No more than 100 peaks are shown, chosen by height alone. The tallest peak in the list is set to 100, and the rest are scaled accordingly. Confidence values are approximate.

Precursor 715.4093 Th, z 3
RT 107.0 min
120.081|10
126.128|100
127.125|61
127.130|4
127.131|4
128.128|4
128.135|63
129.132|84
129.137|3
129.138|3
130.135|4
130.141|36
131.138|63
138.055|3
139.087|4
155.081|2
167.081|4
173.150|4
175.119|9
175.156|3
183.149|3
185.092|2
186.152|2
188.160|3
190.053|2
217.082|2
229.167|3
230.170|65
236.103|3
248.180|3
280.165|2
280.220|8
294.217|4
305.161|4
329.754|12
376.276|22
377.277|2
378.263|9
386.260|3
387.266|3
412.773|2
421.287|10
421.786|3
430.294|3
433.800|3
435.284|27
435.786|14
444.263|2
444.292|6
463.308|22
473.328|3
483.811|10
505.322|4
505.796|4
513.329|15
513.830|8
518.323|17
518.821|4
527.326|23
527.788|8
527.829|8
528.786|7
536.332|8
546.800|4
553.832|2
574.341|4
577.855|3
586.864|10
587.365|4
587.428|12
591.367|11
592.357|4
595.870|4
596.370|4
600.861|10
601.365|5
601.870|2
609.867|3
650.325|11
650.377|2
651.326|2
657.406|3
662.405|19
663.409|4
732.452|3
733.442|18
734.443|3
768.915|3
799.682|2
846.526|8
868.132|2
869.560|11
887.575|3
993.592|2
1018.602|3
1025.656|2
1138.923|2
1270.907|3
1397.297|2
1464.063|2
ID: [TMT6plex]-K[TMT6plex]VS[Phospho]NPSFIAAQSK[TMT6plex] (0.85) or [TMT6plex]-K[TMT6plex]VSNPS[Phospho]FIAAQSK[TMT6plex] (0.10)
Modified residues: a TMT 6/10/11-plex tag on the N-terminus, a TMT 6/10/11-plex tag on K1, phosphorylation on S3 and a TMT 6/10/11-plex tag on K13 | Chemical formula: C85[13C]12H162N20[15N]3O28P | Calculated monoisotopic mass: 2143.2011 Da | Precursor mass error: +2.3 ppm | Bond coverage: 8 of 12 | Precursor neutral mass: 2143.206 Da | Residues whose order the peaks leave open: V2-S6
Explained peaks (best match):
- y1, 376.276
- y2, 463.308
- y3, 591.367
- y4, 662.405
- y5, 733.442
- y6, 846.526
- y7, 993.592
- b1, 587.428
- b1++, 294.217
- y3-NH3, 574.341
- b3-H3PO4++, 378.263
- b4-H3PO4, 869.560
- b4-H3PO4++, 435.284
- b5-H3PO4++, 483.811
- b6-H3PO4++, 527.326
- b7-H3PO4++, 600.861
- b8-H3PO4++, 657.406
- b10-NH3++, 768.915
- internal PS-H2O, 167.081
- internal PS, 185.092
- Imm-F, 120.081
- cleaved tag, 230.170
- reporter, 126.128
- reporter, 127.125
- reporter, 127.130
- reporter, 127.131
- reporter, 128.128
- reporter, 128.135
- reporter, 129.132
- reporter, 129.137
- reporter, 129.138
- reporter, 130.135
- reporter, 130.141
- reporter, 131.138
- y1 iso1, 377.277
- b4-H3PO4++ iso1, 435.786
- b6-H3PO4++ iso1, 527.829
- b7-H3PO4++ iso1, 601.365
- b7-H3PO4++ iso2, 601.870
- y4 iso1, 663.409
- y5 iso1, 734.443

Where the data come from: Material from Arabidopsis thaliana was analysed. Recorded for this sample: material: leaf thylakoid membrane; extract: phosphopeptides (Fe3+-NTA IMAC enrichment); fraction: 03. Digestion protease: trypsin. Data were collected on Q Exactive.